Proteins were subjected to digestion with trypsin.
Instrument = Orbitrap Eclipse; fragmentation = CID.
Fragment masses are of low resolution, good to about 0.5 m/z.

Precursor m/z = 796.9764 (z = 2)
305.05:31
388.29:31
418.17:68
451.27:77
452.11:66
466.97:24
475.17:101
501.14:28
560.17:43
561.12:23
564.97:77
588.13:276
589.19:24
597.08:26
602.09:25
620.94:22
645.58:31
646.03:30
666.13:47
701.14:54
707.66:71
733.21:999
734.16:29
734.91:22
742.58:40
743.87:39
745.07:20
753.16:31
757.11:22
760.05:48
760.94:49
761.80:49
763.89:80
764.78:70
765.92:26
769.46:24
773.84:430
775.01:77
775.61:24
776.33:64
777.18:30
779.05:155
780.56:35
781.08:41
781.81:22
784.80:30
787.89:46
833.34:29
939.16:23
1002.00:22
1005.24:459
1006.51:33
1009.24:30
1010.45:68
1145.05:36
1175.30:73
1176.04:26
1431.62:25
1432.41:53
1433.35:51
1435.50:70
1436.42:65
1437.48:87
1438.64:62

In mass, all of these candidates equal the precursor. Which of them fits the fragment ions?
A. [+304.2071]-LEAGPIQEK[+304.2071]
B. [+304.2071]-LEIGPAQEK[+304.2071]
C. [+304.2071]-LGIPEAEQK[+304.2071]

Choice C, [+304.2071]-LGIPEAEQK[+304.2071].

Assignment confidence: 90%
Fragment ions: 418.17 [b1]; 451.27 [y1]; 475.17 [b2]; 560.17 [a3]; 588.13 [b3]; 589.19 [b3 M+1]; 779.05 [y4]; 1005.24 [y6]; 1175.30 [y8]